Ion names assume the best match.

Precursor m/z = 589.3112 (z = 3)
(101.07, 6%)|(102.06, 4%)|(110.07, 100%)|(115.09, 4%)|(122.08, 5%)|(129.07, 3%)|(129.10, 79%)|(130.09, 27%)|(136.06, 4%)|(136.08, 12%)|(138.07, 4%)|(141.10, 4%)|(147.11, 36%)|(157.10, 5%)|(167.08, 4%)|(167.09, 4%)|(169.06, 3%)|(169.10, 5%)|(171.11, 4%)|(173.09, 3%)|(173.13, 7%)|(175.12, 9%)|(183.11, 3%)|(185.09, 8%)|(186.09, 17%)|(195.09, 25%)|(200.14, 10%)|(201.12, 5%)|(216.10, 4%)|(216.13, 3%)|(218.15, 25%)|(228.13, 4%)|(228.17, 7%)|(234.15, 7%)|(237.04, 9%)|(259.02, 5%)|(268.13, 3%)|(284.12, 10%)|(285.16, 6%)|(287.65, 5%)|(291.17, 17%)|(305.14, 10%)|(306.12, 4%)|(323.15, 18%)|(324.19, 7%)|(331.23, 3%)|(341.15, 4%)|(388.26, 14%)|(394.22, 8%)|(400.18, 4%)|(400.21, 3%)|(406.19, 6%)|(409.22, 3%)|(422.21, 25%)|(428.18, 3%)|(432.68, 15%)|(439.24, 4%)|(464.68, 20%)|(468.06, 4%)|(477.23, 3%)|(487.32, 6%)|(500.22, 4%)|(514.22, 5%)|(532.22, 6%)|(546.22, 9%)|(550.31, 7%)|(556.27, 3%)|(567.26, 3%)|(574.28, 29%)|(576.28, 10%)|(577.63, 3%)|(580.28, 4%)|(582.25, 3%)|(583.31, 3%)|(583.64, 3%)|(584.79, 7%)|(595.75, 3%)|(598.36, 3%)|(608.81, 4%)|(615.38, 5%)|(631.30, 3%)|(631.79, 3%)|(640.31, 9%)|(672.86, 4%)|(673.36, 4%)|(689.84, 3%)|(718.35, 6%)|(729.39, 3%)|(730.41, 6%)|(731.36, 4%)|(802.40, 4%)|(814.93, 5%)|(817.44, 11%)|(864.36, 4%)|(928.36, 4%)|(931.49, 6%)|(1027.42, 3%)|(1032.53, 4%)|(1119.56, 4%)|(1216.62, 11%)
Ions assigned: 110.07: H immonium; 129.10: y1-H2O; 147.11: y1; 130.09: y1-NH3; 195.09: b2; 218.15: y2; 422.21: b4; 323.15: b3; 186.09: int(GQ); 388.26: y4; 1216.62: y12; 817.44: y8; 305.14: b3-H2O; 576.28: b11++; 200.14: y2-H2O; 640.31: b12++; 394.22: a4; 185.09: int(PS); 324.19: b6++; 550.31: b5; 228.17: int(VK); 285.16: int(GQV); 487.32: y5; 101.07: Q immonium; 931.49: y9; 718.35: b14++; 730.41: y7; 201.12: y2-NH3; 157.10: int(VG); 814.93: y16++; 615.38: y6; 1119.56: y11; 171.11: int(GL); 608.81: y12++; 673.36: y13++ 13C; 306.12: b3-NH3; 167.09: a2; 1032.53: y10; 400.18: int(PSTN); 228.13: int(QV); 167.08: int(PS-H2O); 216.10: int(TN); 672.86: y13++; 331.23: y3; 583.64: prec-NH3+++; 631.30: b12-H2O++; 598.36: y6-NH3; 631.79: b12-NH3++; 583.31: prec-H2O+++; 689.84: b13++
Sequence: HGQVKPSTNSDQVGLAK
Assignment confidence: very strong, 99%
PTMs: none
Precursor mass error: -0.1 ppm
Intensity explained: 66%
Bonds covered: 16 of 16
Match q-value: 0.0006
Measured neutral mass: 1764.912 Da
Residues the ladder does not order: none
Another precursor seems to contribute: HNREM(ox)EDYVPADGSK (3+), giving 234.15: y2; 291.17: y3; 406.19: y4; 477.23: y5; 574.28: y6; 928.36: b7

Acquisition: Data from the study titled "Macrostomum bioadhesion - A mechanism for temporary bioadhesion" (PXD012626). The material is from Macrostomum lignano. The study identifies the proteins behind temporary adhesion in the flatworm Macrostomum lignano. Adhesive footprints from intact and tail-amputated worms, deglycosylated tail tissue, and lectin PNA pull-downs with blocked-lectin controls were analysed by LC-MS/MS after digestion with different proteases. Sample details: strain: DV1. For digestion, trypsin was used. Recorded with HCD fragmentation (instrument: Q Exactive).